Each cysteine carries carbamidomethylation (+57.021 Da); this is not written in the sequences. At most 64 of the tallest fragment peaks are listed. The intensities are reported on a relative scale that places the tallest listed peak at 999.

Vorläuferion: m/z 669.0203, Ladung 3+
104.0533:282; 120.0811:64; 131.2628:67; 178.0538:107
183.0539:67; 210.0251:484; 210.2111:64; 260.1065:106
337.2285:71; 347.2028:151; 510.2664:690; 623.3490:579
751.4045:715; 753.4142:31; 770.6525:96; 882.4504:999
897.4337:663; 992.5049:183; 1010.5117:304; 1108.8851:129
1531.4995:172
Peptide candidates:
#1 TPINQLDDLIMQLYATR: 90%
Chemical formula: C88H145N23O28S; Mass error: +2.0 ppm; Matched intensity: 78%; Bond coverage: 7 of 16; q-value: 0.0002; Protein match: Chorismate mutase subfamily protein (ACA1_188360, L8GTG4); Position in protein: 99-115; Organism: Acanthamoeba castellanii; Precursor neutral mass: 2004.039 Da
Ions assigned: 104.0533 [Imm-M] | 260.1065 [internal-MQ] | 347.2028 [y3+] | 510.2664 [y4+] | 623.3490 [y5+] | 751.4045 [y6+] | 882.4504 [y7+] | 897.4337 [b8+] | 992.5049 [b9-H2O+] | 1010.5117 [b9+]

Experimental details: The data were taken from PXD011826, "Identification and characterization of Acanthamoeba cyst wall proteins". The analysed material came from Acanthamoeba castellanii str. Neff. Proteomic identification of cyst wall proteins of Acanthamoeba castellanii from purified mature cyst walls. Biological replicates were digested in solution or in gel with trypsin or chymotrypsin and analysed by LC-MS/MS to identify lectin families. Experimental condition: strain: Neff; material: purified mature cyst walls. Peptides were produced with trypsin as the protease.